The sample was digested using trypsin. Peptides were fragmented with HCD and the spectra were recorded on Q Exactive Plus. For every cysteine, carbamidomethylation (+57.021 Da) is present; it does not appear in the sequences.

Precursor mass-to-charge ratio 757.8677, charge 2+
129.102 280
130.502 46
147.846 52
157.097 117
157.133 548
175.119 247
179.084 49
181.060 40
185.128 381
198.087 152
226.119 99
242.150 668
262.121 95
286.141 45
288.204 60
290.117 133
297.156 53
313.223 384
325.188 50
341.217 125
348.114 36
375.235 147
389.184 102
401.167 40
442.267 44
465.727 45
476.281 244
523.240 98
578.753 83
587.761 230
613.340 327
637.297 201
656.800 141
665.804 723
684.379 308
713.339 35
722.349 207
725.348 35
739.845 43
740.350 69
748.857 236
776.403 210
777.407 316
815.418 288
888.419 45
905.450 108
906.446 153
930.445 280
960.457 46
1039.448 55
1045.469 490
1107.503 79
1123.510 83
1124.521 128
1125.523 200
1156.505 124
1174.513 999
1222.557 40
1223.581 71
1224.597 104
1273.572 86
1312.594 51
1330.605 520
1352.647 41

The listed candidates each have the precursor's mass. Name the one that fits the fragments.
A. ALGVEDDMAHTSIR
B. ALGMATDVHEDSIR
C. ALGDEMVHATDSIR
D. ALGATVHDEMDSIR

Best fit: A

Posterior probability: 99%
Marked peaks: y10 (1174.51), y12²⁺ (665.80), b3 (242.15), a2 (157.13), y12 (1330.61), y9 (1045.47), a4 (313.22), b2 (185.13), y5 (613.34), y6 (684.38), y7 (815.42), internal GV-CO (129.10), y8 (930.45), y1 (175.12), y4 (476.28), prec-H2O²⁺ (748.86), y10²⁺ (587.76), y13²⁺ (722.35), y11²⁺ (637.30), y3 (375.24), y12-H2O²⁺ (656.80), b4 (341.22), y10-H2O (1156.51), internal GV (157.10), y9²⁺ (523.24), y11 (1273.57), y10-H2O²⁺ (578.75), y2 (288.20), b10 (1039.45), y12-H2O (1312.59), y8²⁺ (465.73), internal GVE (286.14), internal GVED (401.17), y13-H2O²⁺ (713.34)